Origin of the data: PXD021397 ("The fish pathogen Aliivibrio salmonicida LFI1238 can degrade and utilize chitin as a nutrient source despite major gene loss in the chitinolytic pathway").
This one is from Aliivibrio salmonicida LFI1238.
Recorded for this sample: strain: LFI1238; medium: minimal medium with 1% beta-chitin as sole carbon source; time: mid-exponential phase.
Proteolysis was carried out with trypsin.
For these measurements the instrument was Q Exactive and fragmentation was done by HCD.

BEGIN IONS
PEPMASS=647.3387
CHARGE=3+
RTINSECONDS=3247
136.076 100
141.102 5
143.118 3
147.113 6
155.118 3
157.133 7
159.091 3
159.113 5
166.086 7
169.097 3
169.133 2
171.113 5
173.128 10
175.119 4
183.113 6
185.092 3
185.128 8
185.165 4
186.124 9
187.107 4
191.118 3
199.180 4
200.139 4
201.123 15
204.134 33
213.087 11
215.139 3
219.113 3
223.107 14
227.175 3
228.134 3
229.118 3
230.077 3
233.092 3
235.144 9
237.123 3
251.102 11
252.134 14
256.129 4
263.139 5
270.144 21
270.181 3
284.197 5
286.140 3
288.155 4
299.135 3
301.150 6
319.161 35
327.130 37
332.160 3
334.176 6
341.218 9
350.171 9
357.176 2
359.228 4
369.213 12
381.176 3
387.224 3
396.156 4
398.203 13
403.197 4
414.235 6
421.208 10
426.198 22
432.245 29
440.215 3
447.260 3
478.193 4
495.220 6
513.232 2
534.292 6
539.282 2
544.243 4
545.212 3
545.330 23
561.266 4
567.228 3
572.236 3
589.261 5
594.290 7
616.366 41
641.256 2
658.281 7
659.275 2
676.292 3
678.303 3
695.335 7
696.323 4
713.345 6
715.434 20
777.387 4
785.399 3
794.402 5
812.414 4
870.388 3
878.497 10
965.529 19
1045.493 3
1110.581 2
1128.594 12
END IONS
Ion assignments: 147.113 -> y1 +K, 204.134 -> y2 +G, 319.161 -> y3 +D, 432.245 -> y4 +I, 545.330 -> y5 +I, 616.366 -> y6 +A, 715.434 -> y7 +V, 878.497 -> y8 +Y, 965.529 -> y9 +S, 1128.594 -> y10 +Y, 201.123 -> b2 +LS, 288.155 -> b3 +S, 387.224 -> b4 +V, 713.345 -> b7 +PDN, 812.414 -> b8 +V, 186.124 -> y2-18, 187.107 -> y2-17, 301.150 -> y3-18, 414.235 -> y4-18, 1110.581 -> y10-18, 183.113 -> b2-18, 270.144 -> b3-18, 369.213 -> b4-18, 695.335 -> b7-18, 696.323 -> b7-17, 794.402 -> b8-18, 173.128 -> a2, 359.228 -> a4, 143.118 -> VA-28 internal, 157.133 -> AI-28 internal, 171.113 -> VA internal, 185.092 -> PD-28 internal, 185.128 -> AI internal, 199.180 -> II-28 internal, 213.087 -> PD internal, 223.107 -> YS-28 internal, 227.175 -> II internal, 229.118 -> ID internal, 230.077 -> DN internal, 233.092 -> YS-18 internal, 235.144 -> VY-28 internal, 251.102 -> YS internal, 263.139 -> VY internal, 284.197 -> VAI internal, 286.140 -> IDG internal, 327.130 -> PDN internal, 332.160 -> VYS-18 internal, 334.176 -> YVA internal, 350.171 -> VYS internal, 421.208 -> SYVA internal, 426.198 -> VPDN internal, 447.260 -> YVAI internal, 513.232 -> VYSY internal, 589.261 -> PDNVY internal, 676.292 -> PDNVYS internal, 136.076 -> imm(Y)
ID: LSSVPDNVYSYVAIIDGK [confident]
Modified residues: none
Theoretical neutral mass: 1938.9939 Da
Precursor mass error: +0.2 ppm
Share of listed intensity explained: 78%
Bonds covered: 14 of 17
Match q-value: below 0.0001
Protein: Acetyltransferase (VSAL_II0846, B6ESB3)
Taxon: Aliivibrio salmonicida